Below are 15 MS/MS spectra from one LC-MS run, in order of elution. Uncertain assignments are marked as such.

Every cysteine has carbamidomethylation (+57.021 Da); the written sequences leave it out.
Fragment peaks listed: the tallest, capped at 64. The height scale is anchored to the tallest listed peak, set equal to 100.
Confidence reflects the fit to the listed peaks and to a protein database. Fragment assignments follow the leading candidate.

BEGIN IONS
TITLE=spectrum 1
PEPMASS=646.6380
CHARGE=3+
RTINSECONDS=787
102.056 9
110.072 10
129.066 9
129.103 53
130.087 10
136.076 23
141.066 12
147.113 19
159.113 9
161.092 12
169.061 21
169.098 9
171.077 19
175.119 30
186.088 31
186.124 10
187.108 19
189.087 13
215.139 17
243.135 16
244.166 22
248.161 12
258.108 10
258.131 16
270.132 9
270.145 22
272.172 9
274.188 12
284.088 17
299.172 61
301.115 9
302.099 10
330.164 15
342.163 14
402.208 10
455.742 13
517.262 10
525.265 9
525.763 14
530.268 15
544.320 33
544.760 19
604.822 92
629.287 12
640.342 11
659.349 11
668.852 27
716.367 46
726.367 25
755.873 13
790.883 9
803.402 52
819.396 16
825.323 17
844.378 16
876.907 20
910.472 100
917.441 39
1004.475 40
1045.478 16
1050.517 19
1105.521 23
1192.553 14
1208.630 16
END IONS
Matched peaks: 175.12 [y1 +R], 402.21 [y4 +P[Oxidation]GG], 530.27 [y6 +GA], 910.47 [y10], 455.74 [y10^2+], 1208.63 [y13 +P[Oxidation]GK], 604.82 [y13^2+], 640.34 [y14^2+ +A], 668.85 [y15^2+ +G], 726.37 [y16^2+ +D], 790.88 [y17^2+ +E], 819.40 [y18^2+ +G], 876.91 [y19^2+ +D], 186.09 [b2 +GQ], 301.12 [b3 +D], 169.06 [b2-NH3], 284.09 [b3-NH3], 299.17 [int P[Oxidation]GK], 302.10 [int DGE], 102.06 [imm(E)]
Putative IDs:
#1 GQDGEDGAP[Oxidation]GKP[Oxidation]GPIGAP[Oxidation]GGR, 0.70
#2 anything else, 0.30
Precursor neutral mass: 1936.892 Da

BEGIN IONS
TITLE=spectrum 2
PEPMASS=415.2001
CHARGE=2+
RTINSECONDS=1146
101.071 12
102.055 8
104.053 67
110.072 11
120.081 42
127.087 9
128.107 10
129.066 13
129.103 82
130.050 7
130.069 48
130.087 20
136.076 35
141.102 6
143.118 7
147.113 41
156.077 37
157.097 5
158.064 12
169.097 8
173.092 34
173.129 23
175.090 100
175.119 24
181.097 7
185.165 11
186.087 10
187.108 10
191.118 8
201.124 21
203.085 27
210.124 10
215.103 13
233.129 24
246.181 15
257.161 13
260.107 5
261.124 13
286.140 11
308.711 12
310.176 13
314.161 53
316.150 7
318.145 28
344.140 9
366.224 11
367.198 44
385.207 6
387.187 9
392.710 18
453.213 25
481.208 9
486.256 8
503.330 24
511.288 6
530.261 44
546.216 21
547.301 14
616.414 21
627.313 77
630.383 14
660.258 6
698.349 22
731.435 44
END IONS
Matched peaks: 147.11 [y1 +K], 310.18 [y2 +Y], 367.20 [y3 +G], 530.26 [y4 +Y], 627.31 [y5 +P], 314.16 [y5^2+], 698.35 [y6 +A], 203.09 [b2 +MA], 129.10 [y1-H2O], 130.09 [y1-NH3], 175.09 [a2], 318.15 [int PYG], 481.21 [int PYGY], 104.05 [imm(M)], 136.08 [imm(Y)]
Putative IDs:
#1 MAPYGYK, 0.99
Modifications: none; Molecular formula: C39H56N8O10S; Precursor mass error: +2.0 ppm; Matched intensity: 47%; Bond coverage: 6 of 6; Precursor neutral mass: 828.386 Da; Residues whose order the peaks leave open: none

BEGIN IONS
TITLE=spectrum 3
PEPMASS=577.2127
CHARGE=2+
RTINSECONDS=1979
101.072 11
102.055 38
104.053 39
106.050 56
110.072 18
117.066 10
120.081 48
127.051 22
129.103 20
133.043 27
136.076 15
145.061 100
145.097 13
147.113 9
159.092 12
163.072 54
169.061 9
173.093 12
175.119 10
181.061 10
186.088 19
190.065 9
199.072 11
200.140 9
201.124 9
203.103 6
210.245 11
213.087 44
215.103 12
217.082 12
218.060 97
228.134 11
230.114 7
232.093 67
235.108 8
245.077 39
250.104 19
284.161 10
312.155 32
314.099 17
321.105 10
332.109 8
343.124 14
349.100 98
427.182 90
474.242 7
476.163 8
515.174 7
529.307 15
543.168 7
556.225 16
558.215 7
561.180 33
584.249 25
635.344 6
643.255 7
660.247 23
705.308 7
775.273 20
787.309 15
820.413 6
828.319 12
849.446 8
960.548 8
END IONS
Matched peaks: 106.05 [y1 +S], 163.07 [y2 +G], 250.10 [y3 +S], 218.06 [b2 +CG], 349.10 [b3 +M], 561.18 [b5 +PD], 660.25 [b6 +V], 775.27 [b7 +D], 145.06 [y2-H2O], 232.09 [y3-H2O], 476.16 [y5-H2O], 787.31 [y8-H2O], 543.17 [b5-H2O], 133.04 [a1], 190.07 [a2], 321.11 [a3], 199.07 [int ES-H2O], 213.09 [int PD], 215.10 [int DV], 217.08 [int ES], 245.08 [int DE], 312.16 [int PDV], 314.10 [int DES-H2O], 332.11 [int DES], 427.18 [int PDVD], 556.23 [int PDVDE], 643.26 [int PDVDES], 102.06 [imm(E)], 104.05 [imm(M)]
Putative IDs:
#1 CGMPDVDESGS, 0.99
Modifications: only the fixed ones; Molecular formula: C43H68N12O21S2; Precursor mass error: +3.9 ppm; Matched intensity: 70%; Bond coverage: 8 of 10; Precursor neutral mass: 1152.411 Da; Residues whose order the peaks leave open: C1-G2, P4-D5

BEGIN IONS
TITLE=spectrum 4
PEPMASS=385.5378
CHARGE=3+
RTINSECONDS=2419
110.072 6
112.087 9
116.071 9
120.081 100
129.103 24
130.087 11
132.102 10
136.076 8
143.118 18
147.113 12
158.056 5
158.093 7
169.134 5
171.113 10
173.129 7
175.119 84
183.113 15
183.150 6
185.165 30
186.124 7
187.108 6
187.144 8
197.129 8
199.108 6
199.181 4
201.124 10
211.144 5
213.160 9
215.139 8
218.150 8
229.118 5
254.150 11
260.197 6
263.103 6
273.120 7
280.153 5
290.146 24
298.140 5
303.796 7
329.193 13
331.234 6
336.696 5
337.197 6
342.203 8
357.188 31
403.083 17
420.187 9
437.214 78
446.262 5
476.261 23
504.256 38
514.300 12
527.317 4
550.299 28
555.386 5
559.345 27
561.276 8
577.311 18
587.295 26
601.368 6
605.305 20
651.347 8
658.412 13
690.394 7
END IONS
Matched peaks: 175.12 [y1 +R], 290.15 [y2 +D], 437.21 [y3 +F], 550.30 [y4 +L], 651.35 [y5 +T], 357.19 [b3 +REA], 504.26 [b4 +F], 605.31 [b5 +T], 158.09 [y1-NH3], 273.12 [y2-NH3], 420.19 [y3-NH3], 587.30 [b5-H2O], 329.19 [a3], 476.26 [a4], 577.31 [a5], 187.14 [int TL-CO], 197.13 [int TL-H2O], 215.14 [int TL], 263.10 [int FD], 112.09 [imm(R-NH3)], 120.08 [imm(F)]
Putative IDs:
#1 REAFTLFDR, 0.99
Modifications: none; Molecular formula: C52H79N15O15; Precursor mass error: +3.1 ppm; Matched intensity: 58%; Bond coverage: 6 of 8; Precursor neutral mass: 1153.592 Da; Residues whose order the peaks leave open: R1-A3

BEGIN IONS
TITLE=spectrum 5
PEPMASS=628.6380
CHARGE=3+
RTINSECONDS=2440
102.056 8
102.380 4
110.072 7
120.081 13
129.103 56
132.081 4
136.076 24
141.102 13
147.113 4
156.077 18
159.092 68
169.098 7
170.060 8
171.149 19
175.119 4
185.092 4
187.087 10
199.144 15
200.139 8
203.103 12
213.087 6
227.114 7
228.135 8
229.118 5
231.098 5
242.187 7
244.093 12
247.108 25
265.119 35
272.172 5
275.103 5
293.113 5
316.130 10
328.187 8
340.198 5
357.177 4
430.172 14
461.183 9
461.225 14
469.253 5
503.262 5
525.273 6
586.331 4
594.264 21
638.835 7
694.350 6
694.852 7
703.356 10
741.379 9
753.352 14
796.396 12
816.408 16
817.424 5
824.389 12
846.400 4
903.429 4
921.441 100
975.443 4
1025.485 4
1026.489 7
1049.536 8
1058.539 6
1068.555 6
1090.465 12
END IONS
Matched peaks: 753.35 [y7], 824.39 [y8 +A], 921.44 [y9 +P], 461.23 [y9^2+], 1049.54 [y10 +K], 525.27 [y10^2+], 638.84 [y12^2+ +NL], 703.36 [y13^2+ +E], 796.40 [y14^2+ +W], 293.11 [b2 +EY], 903.43 [y9-H2O], 694.35 [y13-H2O^2+], 275.10 [b2-H2O], 461.18 [b3-H2O], 102.06 [a1], 265.12 [a2], 141.10 [int PA-CO], 169.10 [int PA], 200.14 [int NL-CO], 228.14 [int NL], 242.19 [int LK], 244.09 [int EN], 316.13 [int WE], 357.18 [int ENL], 430.17 [int WEN], 469.25 [int PASGR], 136.08 [imm(Y)], 159.09 [imm(W)], 694.85 [y13-H2O^2+ 13C]
Putative IDs:
#1 EYWENLKPASGRPYSS, 0.99
Modifications: none; Molecular formula: C85H122N22O27; Precursor mass error: +3.8 ppm; Matched intensity: 56%; Bond coverage: 7 of 15; Precursor neutral mass: 1882.892 Da; Residues whose order the peaks leave open: E1-Y2, N5-L6, S10-S16

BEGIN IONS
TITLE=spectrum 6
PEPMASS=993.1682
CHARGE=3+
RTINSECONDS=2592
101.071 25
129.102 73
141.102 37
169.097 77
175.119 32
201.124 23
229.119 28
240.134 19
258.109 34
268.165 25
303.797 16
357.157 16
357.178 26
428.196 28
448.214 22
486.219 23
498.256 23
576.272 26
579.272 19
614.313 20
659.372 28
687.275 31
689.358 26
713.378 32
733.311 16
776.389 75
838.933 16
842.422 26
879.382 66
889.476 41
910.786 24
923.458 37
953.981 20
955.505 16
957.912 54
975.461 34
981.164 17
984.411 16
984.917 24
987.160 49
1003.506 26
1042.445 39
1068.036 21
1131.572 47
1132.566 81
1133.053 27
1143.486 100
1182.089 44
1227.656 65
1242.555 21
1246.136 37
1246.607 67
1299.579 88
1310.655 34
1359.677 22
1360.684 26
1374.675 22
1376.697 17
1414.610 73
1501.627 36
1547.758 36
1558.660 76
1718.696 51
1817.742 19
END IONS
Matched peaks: 175.12 [y1 +R], 448.21 [y4 +ESG], 576.27 [y5 +Q], 689.36 [y6 +L], 776.39 [y7 +S], 889.48 [y8 +L], 1003.51 [y9 +N], 1131.57 [y10 +Q], 1246.61 [y11 +D], 1359.68 [y12 +L], 1547.76 [y14 +ST], 229.12 [b2 +VE], 357.18 [b3 +Q], 486.22 [b4 +E], 614.31 [b5 +K], 713.38 [b6 +V], 842.42 [b7 +E], 955.51 [b8 +L], 201.12 [a2], 101.07 [imm(Q)], 1132.57 [y10 13C], 1360.68 [y12 13C]
Putative IDs:
#1 VEQEKVELDTEKSTLDQNLSLQESGR selected as M+2, 0.85
#2 VEQEKVELDTEKSTLDQ[Deamidated]NLSLQESGR selected as M+1, 0.10
#3 VEQEKVELDTEKSTLDQN[Deamidated]LSLQESGR selected as M+1, 0.05
The 1 Da shift has two readings: isotope or deamidation.
Modifications: none; Molecular formula: C123H207N35O50; Matched intensity: 32%; Bond coverage: 18 of 25; Precursor neutral mass: 2976.483 Da (M+2 peak); Residues whose order the peaks leave open: V1-E2, D9-K12, S13-T14, E23-G25

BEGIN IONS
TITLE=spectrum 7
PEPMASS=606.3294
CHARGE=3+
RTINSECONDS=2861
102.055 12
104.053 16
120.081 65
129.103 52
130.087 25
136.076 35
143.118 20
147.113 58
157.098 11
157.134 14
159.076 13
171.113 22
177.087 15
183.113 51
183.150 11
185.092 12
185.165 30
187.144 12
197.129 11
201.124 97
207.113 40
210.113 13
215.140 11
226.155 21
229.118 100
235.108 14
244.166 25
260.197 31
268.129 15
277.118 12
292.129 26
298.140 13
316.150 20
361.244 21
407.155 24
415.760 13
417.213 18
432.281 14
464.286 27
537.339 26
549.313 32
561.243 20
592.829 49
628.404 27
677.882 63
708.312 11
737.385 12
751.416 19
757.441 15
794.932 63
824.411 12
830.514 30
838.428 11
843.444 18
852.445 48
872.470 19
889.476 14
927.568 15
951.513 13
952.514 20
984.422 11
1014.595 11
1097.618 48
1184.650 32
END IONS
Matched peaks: 147.11 [y1 +K], 260.20 [y2 +I], 361.24 [y3 +T], 432.28 [y4 +A], 628.40 [y6 +PV], 757.44 [y7 +E], 872.47 [y8 +D], 1097.62 [y10 +PK], 549.31 [y10^2+], 1184.65 [y11 +S], 592.83 [y11^2+], 677.88 [y13^2+ +GI], 751.42 [y14^2+ +F], 794.93 [y15^2+ +S], 852.45 [y16^2+ +D], 229.12 [b2 +LD], 316.15 [b3 +S], 129.10 [y1-H2O], 130.09 [y1-NH3], 843.44 [y16-H2O^2+], 298.14 [b3-H2O], 201.12 [a2], 143.12 [int GI-CO], 157.10 [int SP-CO], 171.11 [int GI], 185.09 [int SP], 187.14 [int TI-CO], 197.13 [int PV], 207.11 [int SF-CO], 215.14 [int TI], 226.16 [int PK], 235.11 [int SF], 292.13 [int SFG], 407.16 [int DSFG], 102.06 [imm(E)], 120.08 [imm(F)]
Putative IDs:
#1 LDSFGISPKDEPVATIK, 0.99
Modifications: none; Molecular formula: C82H133N19O27; Precursor mass error: +2.5 ppm; Matched intensity: 70%; Bond coverage: 13 of 16; Precursor neutral mass: 1815.966 Da; Residues whose order the peaks leave open: G5-I6, P8-K9, P12-V13

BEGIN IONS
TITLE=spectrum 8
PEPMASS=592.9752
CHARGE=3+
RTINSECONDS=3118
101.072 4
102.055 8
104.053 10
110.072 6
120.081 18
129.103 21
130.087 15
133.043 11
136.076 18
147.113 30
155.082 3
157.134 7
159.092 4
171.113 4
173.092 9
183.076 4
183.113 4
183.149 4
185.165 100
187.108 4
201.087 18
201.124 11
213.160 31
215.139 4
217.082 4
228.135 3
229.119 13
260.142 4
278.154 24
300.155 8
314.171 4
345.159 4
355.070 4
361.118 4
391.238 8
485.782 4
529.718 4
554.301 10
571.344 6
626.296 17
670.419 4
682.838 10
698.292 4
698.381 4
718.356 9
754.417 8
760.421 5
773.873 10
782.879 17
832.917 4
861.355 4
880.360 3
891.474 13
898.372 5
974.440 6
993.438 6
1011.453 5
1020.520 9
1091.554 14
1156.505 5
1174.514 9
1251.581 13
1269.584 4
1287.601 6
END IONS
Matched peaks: nothing assigned
Putative IDs: no reliable match
Precursor neutral mass: 1775.904 Da

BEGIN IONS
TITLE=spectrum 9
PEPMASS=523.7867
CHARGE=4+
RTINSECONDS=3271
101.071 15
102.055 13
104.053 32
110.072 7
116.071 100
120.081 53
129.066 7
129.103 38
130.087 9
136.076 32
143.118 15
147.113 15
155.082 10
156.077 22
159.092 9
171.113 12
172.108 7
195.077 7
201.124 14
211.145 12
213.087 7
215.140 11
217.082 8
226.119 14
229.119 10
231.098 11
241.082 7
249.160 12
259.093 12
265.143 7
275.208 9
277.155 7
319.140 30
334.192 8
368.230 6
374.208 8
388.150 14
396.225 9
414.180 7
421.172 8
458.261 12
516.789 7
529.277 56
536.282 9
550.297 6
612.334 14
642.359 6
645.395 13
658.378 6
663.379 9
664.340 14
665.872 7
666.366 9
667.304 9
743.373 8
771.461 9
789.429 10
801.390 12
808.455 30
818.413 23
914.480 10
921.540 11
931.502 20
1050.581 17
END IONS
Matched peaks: 147.11 [y1 +K], 275.21 [y2 +K], 645.40 [y5 +EQI], 808.46 [y6 +Y], 921.54 [y7 +I], 1050.58 [y8 +E], 217.08 [b2 +TD], 458.26 [b4 +KL], 612.33 [b6 +PG], 743.37 [b7 +M], 129.10 [y1-H2O], 130.09 [y1-NH3], 516.79 [y8-H2O^2+], 665.87 [y11-H2O^2+], 666.37 [y11-NH3^2+], 414.18 [int PGMQ], 421.17 [int YEQ], 101.07 [imm(Q)], 102.06 [imm(E)], 104.05 [imm(M)], 136.08 [imm(Y)]
Putative IDs:
#1 TDKLPGMQAVEIYEQIKK selected as M+1, 0.99
Modifications: none; Molecular formula: C93H155N23O29S; Matched intensity: 33%; Bond coverage: 10 of 17; Precursor neutral mass: 2091.118 Da (M+1 peak); Residues whose order the peaks leave open: T1-D2, K3-L4, P5-G6, Q8-V10, E14-I16

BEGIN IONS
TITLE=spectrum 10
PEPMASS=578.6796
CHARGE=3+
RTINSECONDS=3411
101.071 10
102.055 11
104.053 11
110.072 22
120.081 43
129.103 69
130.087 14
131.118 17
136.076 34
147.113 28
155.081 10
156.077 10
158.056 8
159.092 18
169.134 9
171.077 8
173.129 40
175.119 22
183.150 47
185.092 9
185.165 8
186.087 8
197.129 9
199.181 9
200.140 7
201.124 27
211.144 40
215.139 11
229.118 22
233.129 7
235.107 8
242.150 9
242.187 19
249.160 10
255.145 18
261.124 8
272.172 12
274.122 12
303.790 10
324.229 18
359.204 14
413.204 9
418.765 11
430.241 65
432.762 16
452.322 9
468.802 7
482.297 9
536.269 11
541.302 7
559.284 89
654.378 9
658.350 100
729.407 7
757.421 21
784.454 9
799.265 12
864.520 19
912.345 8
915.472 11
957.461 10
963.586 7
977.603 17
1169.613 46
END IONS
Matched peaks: 175.12 [y1 +R], 272.17 [y2 +P], 359.20 [y3 +S], 430.24 [y4 +A], 559.28 [y5 +E], 658.35 [y6 +V], 757.42 [y7 +V], 1169.61 [y11], 211.14 [b2 +IP], 864.52 [b8], 432.76 [b8^2+], 977.60 [b9 +L], 255.15 [y2-NH3], 183.15 [a2], 169.13 [int PV-CO], 185.09 [int PS], 197.13 [int PV], 201.12 [int DL-CO], 229.12 [int DL], 413.20 [int PSDL], 452.32 [int PVLK[Methyl]], 102.06 [imm(E)]
Putative IDs:
#1 IPVLK[Methyl]PSDLVVEASPR, 0.50
#2 IPVLKPSD[Methyl]LVVEASPR, 0.20
#3 anything else, 0.30
Positional isomers that this scan does not fully resolve.
Precursor neutral mass: 1733.017 Da

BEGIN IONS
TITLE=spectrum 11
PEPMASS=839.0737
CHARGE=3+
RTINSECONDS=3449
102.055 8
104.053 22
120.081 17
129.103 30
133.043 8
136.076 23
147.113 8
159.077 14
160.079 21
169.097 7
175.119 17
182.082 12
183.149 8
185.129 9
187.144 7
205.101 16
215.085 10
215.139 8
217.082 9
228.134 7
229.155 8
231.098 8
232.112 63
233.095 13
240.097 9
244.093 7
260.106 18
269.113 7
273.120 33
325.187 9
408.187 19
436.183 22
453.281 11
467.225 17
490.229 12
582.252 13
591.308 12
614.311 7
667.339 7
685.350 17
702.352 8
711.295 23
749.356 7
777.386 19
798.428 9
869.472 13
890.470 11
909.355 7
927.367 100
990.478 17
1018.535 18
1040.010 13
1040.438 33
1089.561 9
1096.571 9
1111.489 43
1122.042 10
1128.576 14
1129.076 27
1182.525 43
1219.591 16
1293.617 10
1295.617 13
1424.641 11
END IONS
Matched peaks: 175.12 [y1 +R], 467.23 [y3 +YE], 582.25 [y4 +D], 711.30 [y5 +E], 927.37 [y7 +SE], 1040.44 [y8 +L], 1111.49 [y9 +A], 1182.53 [y10 +A], 1295.62 [y11 +I], 1424.64 [y12 +E], 990.48 [y17^2+], 1040.01 [y18^2+ +V], 159.08 [b2 +TG], 273.12 [b3 +N], 436.18 [b4 +Y], 1219.59 [b11], 702.35 [b13^2+ +IA], 909.36 [y7-H2O], 408.19 [a4], 185.13 [int AL], 217.08 [int SE], 228.13 [int LN], 244.09 [int NE], 102.06 [imm(E)], 136.08 [imm(Y)]
Putative IDs:
#1 TGNYVALNEKEIAALSEEDYER selected as M+1, 0.99
Modifications: none; Molecular formula: C108H168N28O41; Matched intensity: 50%; Bond coverage: 14 of 21; Precursor neutral mass: 2514.199 Da (M+1 peak); Residues whose order the peaks leave open: T1-G2, A6-K10, S16-E17, Y20-E21

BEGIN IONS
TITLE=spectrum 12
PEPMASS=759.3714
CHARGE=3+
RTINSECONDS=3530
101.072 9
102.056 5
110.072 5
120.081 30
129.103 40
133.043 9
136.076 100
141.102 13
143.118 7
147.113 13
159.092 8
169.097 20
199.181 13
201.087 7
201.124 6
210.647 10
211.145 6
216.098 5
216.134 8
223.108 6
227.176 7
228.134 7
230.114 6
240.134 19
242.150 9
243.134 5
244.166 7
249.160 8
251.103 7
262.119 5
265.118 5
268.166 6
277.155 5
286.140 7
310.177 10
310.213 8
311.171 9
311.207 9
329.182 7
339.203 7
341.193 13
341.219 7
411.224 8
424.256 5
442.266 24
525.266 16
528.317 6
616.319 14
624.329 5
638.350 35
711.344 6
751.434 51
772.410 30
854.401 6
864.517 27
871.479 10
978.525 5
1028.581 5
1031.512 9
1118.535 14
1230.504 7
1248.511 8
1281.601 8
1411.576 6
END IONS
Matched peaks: 147.11 [y1 +K], 310.18 [y2 +Y], 411.22 [y3 +T], 525.27 [y4 +N], 638.35 [y5 +L], 751.43 [y6 +I], 864.52 [y7 +I], 216.13 [b2 +SK], 711.34 [b6], 1248.51 [b11], 1411.58 [b12 +Y], 129.10 [y1-H2O], 1230.50 [b11-H2O], 199.18 [int II-CO], 216.10 [int NT], 223.11 [int SY-CO], 227.18 [int II], 228.13 [int LN], 249.16 [int YI-CO], 251.10 [int SY], 265.12 [int TY], 277.16 [int YI], 311.17 [int LNT-H2O], 329.18 [int LNT], 341.22 [int ILN], 442.27 [int ILNT], 101.07 [imm(Q)], 120.08 [imm(F)], 136.08 [imm(Y)]
Putative IDs:
#1 SKYGQFYDGDSYIILNTYK selected as M+1, 0.99
Modifications: none; Molecular formula: C106H151N23O33; Matched intensity: 61%; Bond coverage: 10 of 18; Precursor neutral mass: 2275.092 Da (M+1 peak); Residues whose order the peaks leave open: S1-K2, Y3-F6, Y7-S11

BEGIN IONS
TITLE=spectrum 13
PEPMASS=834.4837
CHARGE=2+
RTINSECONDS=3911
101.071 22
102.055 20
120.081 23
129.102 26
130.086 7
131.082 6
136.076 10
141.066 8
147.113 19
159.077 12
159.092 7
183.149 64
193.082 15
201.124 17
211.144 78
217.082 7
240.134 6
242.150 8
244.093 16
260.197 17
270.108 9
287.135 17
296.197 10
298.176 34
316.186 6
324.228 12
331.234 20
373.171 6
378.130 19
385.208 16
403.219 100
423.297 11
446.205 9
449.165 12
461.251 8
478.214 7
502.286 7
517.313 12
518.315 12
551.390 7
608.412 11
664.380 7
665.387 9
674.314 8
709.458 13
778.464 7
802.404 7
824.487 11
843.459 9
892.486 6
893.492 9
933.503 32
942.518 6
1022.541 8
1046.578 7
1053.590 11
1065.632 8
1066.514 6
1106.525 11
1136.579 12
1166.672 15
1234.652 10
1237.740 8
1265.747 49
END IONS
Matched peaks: 193.08 [y2 +SS], 403.22 [y4 +PL], 502.29 [y5 +V], 201.12 [b2 +LS], 843.46 [b8], 1053.59 [b10 +PI], 1166.67 [b11 +L], 1265.75 [b12 +V], 385.21 [y4-H2O], 296.20 [b3-H2O], 298.18 [int PLS], 324.23 [int PIL], 423.30 [int PILV], 101.07 [imm(Q)]
Putative IDs:
#1 LSLQDTGKPILVPLSS, 0.90
Modifications: none; Molecular formula: C75H130N18O24; Precursor mass error: +1.4 ppm; Matched intensity: 33%; Bond coverage: 6 of 15; Precursor neutral mass: 1666.953 Da; Residues whose order the peaks leave open: L1-S2, L3-K8, P9-I10, P13-L14

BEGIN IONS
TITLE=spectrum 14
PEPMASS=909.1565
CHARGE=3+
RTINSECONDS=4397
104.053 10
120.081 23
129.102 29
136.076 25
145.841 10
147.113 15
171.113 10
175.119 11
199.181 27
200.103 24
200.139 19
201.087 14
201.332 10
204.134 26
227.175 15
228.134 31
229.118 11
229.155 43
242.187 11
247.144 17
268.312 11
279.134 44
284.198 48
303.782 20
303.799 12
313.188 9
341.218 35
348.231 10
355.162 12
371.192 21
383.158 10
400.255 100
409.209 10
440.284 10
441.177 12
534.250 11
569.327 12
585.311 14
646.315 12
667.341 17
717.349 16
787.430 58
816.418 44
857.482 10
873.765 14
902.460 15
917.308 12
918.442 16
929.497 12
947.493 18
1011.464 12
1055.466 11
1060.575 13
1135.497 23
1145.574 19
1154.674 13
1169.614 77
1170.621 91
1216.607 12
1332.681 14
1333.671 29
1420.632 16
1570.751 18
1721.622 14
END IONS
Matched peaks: 175.12 [y1 +R], 646.32 [y5], 717.35 [y6 +A], 816.42 [y7 +V], 929.50 [y8 +I], 1145.57 [y10 +DT], 1216.61 [y11 +A], 1570.75 [y14 +PEQ], 228.13 [b2 +NL], 341.22 [b3 +L], 440.28 [b4 +V], 1154.67 [b11], 569.33 [b11-NH3^2+], 200.14 [a2]
Putative IDs:
#1 NLLVSLGDKLTPEQADTIVALQDDR selected as M+1, 0.90
Modifications: none; Molecular formula: C117H198N32O42; Matched intensity: 19%; Bond coverage: 11 of 24; Precursor neutral mass: 2724.448 Da (M+1 peak); Residues whose order the peaks leave open: N1-L2, S5-T11, P12-Q14, D16-T17, L21-D24

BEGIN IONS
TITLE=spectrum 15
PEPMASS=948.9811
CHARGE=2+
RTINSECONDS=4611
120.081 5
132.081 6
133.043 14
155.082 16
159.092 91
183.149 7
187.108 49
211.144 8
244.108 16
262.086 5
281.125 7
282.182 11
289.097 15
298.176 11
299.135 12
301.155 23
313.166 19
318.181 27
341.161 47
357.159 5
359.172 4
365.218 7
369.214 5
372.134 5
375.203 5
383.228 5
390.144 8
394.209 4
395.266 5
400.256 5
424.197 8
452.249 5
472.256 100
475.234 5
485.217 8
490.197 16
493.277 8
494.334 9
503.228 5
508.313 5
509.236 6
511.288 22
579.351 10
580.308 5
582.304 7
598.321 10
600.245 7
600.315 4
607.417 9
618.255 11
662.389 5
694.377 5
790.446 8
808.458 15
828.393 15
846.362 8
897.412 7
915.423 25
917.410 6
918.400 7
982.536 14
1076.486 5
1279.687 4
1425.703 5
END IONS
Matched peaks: 318.18 [y2 +WI], 375.20 [y3 +G], 472.26 [y4 +P], 600.32 [y5 +Q], 982.54 [y9], 289.10 [b3 +GAC], 390.14 [b4 +T], 503.23 [b5 +L], 618.26 [b6 +D], 828.39 [b8 +PL], 915.42 [b9 +S], 1425.70 [b14], 372.13 [b4-H2O], 485.22 [b5-H2O], 600.25 [b6-H2O], 897.41 [b9-H2O], 475.23 [a5], 155.08 [int PG], 183.15 [int PL-CO], 211.14 [int PL], 244.11 [int GW], 262.09 [int CT], 282.18 [int PLA], 298.18 [int PLS], 341.16 [int PGW], 369.21 [int SPLA], 383.23 [int PLAT], 490.20 [int CTLD], 508.31 [int PLSPL], 511.29 [int PLATQ], 579.35 [int PLSPLA], 133.04 [imm(C(cam))], 159.09 [imm(W)]
Putative IDs:
#1 GACTLDPLSPLATQPGWI, 0.99
Modifications: only the fixed ones; Molecular formula: C85H133N21O26S; Precursor mass error: +1.3 ppm; Matched intensity: 66%; Bond coverage: 10 of 17; Precursor neutral mass: 1895.948 Da; Residues whose order the peaks leave open: G1-C3, P7-L8, P10-T13, W17-I18

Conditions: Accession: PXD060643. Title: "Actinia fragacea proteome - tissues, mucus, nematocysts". Source species: Actinia fragacea. The sample: extract: SDT buffer protein extract, trypsin digest. Peptides were generated by digestion with trypsin. Spectra were acquired by HCD fragmentation; the instrument was Q Exactive HF.